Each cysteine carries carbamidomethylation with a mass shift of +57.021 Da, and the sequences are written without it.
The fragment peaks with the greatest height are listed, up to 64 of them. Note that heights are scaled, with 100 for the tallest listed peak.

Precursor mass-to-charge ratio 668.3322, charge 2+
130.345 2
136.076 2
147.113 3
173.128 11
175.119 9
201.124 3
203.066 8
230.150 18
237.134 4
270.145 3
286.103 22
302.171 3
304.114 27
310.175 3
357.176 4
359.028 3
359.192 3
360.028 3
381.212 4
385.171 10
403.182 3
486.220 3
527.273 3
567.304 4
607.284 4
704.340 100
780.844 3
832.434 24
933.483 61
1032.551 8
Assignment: SDTVTKPTEAMR
Confidence: confident
Next best: none
Precursor mass error: -0.1 ppm
Intensity explained: 89%
Bond coverage: 7 of 11
Observed mass: 1334.650 Da
Residues the ladder does not order: S1-D2, T8-M11
Explained peaks:
y6	704.340
y8	933.483
b3	304.114
y7	832.434
b3-H2O	286.103
internal TK	230.150
internal TV-CO	173.128
b4-H2O	385.171
y1	175.119
b2	203.066
y9	1032.551
y10^2+	567.304
y5	607.284
b4	403.182
b5-H2O	486.220
internal TV	201.124
internal TVT	302.171

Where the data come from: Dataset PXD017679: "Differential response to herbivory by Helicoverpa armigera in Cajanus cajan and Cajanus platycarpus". The sample analysed here came from Cajanus cajan. Proteins were cut into peptides with trypsin. The peptides were measured on Q Exactive HF.